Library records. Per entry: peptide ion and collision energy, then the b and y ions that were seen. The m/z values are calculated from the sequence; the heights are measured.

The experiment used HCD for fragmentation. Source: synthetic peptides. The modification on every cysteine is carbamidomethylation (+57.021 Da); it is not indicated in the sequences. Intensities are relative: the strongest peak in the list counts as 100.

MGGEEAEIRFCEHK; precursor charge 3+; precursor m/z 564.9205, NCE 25
147.113 1 y1
189.069 6 b2
246.091 1 b3
284.172 2 y2
375.133 1 b4
495.253 3 y7^2
559.774 2 y8^2
595.293 6 y9^2
659.814 10 y10^2
724.335 4 y11^2
752.846 26 y12^2
773.824 1 b13^2
781.357 100 y13^2

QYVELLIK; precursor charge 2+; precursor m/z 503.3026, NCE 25
147.113 44 y1
260.197 33 y2
292.129 14 b2
357.742 35 y6^2
373.281 34 y3
391.198 3 b3
439.273 3 y7^2
486.365 57 y4
615.408 100 y5
714.476 71 y6
746.408 2 b6
877.539 9 y7

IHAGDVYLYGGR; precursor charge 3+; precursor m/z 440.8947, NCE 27
175.119 5 y1
226.616 7 y4^2
232.140 3 y2
251.150 9 b2
283.158 5 y5^2
289.162 43 y3
322.187 3 b3
364.690 2 y6^2
452.225 100 y4
494.236 13 b5
565.309 51 y5
593.304 48 b6
728.373 12 y6
756.367 37 b7
869.452 8 b8

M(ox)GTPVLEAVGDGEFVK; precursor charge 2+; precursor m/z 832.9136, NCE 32
147.113 6 y1
205.064 100 b2
246.181 5 y2
306.112 33 b3
393.250 12 y3
502.233 5 b5
522.292 3 y4
579.314 25 y5
615.317 2 b6
680.361 9 y13^2
694.341 5 y6
744.360 2 b7
751.362 40 y7
815.397 2 b8
850.430 19 y8
921.468 29 y9
1050.510 28 y10
1163.594 43 y11
1262.663 6 y12
1359.715 56 y13

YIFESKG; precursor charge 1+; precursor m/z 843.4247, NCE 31
204.134 28 y2
277.155 100 b2
291.166 57 y3
420.209 19 y4
424.223 34 b3
553.266 12 b4
567.277 45 y5

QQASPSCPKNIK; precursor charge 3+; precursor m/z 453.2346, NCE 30
147.113 10 y1
257.124 2 b2
260.197 2 y2
300.197 7 y5^2
328.162 1 b3
374.240 5 y3
380.213 5 y6^2
423.729 8 y7^2
472.255 100 y8^2
502.335 3 y4
515.771 28 y9^2
551.290 13 y10^2
599.388 35 y5
606.296 3 b11^2
759.418 10 y6
846.450 13 y7
943.503 8 y8

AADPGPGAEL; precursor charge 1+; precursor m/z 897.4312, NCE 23
355.161 1 b4
412.183 2 b5
486.256 23 y5
509.235 6 b6
543.277 5 y6
566.257 4 b7
637.294 27 b8
640.330 100 y7
755.357 25 y8
766.337 24 b9

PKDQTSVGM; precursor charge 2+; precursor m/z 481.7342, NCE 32
150.058 90 y1
207.080 100 y2
226.155 23 b2
306.148 9 y3
329.164 2 b6^2
341.182 8 b3
393.180 1 y4
469.241 8 b4
570.288 4 b5
622.286 7 y6
657.320 29 b6
737.313 2 y7
756.389 27 b7
813.410 17 b8
865.408 5 y8

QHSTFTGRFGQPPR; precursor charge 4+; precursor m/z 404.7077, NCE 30
175.119 27 y1
185.116 9 y3^2
266.125 7 b2
272.172 20 y2
369.224 46 y3
429.241 2 y7^2
454.204 12 b4
457.751 54 y8^2
508.275 100 y9^2
554.305 5 y5
560.270 3 b10^2
581.809 10 y10^2
601.273 3 b5
632.333 3 y11^2
675.849 3 y12^2
701.373 8 y6